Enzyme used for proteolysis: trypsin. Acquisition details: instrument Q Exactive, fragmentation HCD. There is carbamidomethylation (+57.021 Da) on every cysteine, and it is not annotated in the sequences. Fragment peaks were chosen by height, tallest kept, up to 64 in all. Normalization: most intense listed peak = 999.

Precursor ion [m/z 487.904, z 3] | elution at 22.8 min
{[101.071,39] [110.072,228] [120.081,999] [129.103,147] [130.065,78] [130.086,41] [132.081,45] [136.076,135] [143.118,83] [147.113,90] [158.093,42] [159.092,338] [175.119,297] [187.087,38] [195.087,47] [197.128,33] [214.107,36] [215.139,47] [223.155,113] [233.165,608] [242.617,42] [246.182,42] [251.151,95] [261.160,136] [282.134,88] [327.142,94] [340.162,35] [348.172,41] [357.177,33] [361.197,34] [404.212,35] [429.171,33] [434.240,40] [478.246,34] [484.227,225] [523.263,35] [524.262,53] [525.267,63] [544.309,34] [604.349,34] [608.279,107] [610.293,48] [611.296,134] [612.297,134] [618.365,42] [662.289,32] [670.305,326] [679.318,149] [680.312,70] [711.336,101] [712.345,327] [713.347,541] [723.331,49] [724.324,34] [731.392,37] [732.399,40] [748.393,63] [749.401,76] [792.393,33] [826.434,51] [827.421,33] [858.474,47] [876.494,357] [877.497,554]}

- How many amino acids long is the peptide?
  It contains 12 residues.

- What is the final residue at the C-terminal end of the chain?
  R (arginine).

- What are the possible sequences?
  HIQDNALWGHDR (secure, 99%)

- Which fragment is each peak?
  175.119: y1 | 214.107: y3^2 | 484.227: y4 | 242.617: y4^2 | 670.305: y5 | 251.151: b2 | 608.279: b5 | 679.318: b6 | 340.162: b6^2 | 792.393: b7 | 158.093: y1-NH3 | 327.142: y5-NH3^2 | 361.197: b3-H2O | 662.289: b6-NH3 | 223.155: a2 | 357.177: internal IQD | 429.171: internal QDNA | 101.071: imm Q | 110.072: imm H | 159.092: imm W